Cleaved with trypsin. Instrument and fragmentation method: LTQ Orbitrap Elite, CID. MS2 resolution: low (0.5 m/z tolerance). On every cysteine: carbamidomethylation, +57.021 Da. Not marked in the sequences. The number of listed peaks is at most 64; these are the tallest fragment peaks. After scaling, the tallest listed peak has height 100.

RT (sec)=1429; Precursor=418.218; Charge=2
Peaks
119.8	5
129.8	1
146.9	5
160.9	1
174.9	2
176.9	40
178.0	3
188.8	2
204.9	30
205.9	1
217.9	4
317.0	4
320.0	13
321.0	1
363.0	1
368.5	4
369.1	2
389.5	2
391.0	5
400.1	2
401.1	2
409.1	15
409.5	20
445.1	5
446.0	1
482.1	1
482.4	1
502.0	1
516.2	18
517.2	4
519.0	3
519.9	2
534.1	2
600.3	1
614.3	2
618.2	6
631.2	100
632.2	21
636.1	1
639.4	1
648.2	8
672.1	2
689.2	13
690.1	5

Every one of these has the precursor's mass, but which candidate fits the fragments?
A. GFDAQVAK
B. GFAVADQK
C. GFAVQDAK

The answer is A. The number of matched b and y ions is 13 for A, 6 for B and 7 for C.

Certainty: 99%
Fragment matches:
119.8: immonium F
146.9: y1+
176.9: a2+
204.9: b2+
217.9: y2+
317.0: y3+
320.0: b3+
389.5: y7++
391.0: b4+
409.1: p-H2O++
445.1: y4+
446.0: y4+ iso1
516.2: y5+
517.2: y5+ iso1
519.0: b5+
618.2: b6+
631.2: y6+
632.2: y6+ iso1
672.1: b7-NH3+
689.2: b7+
690.1: b7+ iso1